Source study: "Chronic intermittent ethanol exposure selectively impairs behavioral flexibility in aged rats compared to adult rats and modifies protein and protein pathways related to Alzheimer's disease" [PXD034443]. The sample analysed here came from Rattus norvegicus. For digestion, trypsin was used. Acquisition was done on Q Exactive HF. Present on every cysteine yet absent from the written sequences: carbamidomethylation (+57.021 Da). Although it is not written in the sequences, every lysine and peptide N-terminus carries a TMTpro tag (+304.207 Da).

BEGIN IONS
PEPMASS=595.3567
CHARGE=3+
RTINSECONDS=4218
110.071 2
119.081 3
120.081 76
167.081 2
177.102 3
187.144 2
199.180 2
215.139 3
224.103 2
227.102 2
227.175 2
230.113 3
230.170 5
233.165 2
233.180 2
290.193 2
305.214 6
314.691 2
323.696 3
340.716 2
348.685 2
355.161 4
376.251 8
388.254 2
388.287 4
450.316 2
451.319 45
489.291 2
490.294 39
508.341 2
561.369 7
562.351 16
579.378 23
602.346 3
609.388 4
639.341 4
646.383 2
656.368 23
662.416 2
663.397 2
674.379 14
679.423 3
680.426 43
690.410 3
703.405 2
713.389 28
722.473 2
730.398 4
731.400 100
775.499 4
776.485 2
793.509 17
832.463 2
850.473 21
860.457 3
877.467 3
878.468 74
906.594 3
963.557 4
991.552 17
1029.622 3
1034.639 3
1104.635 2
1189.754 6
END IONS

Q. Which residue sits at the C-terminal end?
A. K, that is, lysine.

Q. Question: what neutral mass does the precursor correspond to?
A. Take the m/z, subtract 1.00728, multiply what remains by 3, and you get 1783.048 Da.

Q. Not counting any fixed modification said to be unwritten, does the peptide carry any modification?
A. No modifications to list.

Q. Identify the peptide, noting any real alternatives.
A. ANPSGFLLTQK
Assignment confidence: almost certain, 99%
Other possibilities: none in contention

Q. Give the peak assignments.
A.
  120.081 F immonium
  187.144 internal-LT-CO
  199.180 internal-LL-CO
  215.139 internal-LT
  227.175 internal-LL
  230.113 internal-TQ
  290.193 y2²⁺
  305.214 whole tag
  340.716 y3²⁺
  376.251 b1
  388.254 y4-H2O²⁺
  451.319 y1
  490.294 b2
  561.369 y2-H2O
  562.351 y2-NH3
  579.378 y2
  646.383 a4
  656.368 b4-H2O
  662.416 y3-H2O
  663.397 y3-NH3
  674.379 b4
  680.426 y3
  703.405 a5
  713.389 b5-H2O
  731.400 b5
  775.499 y4-H2O
  776.485 y4-NH3
  793.509 y4
  850.473 a6
  860.457 b6-H2O
  878.468 b6
  906.594 y5
  963.557 a7
  991.552 b7
  1104.635 b8

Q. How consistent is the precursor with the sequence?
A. Theoretical m/z = 595.3569, thus error = -0.4 ppm.

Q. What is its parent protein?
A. Inositol polyphosphate 5-phosphatase K (Inpp5k, Q5XIU8), residues 285 to 295; it is shared, with other genes numbering 1.

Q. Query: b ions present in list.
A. b1, b2, b4, b5, b6, b7 and b8.

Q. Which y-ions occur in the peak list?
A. y1, y2, y3, y4 and y5.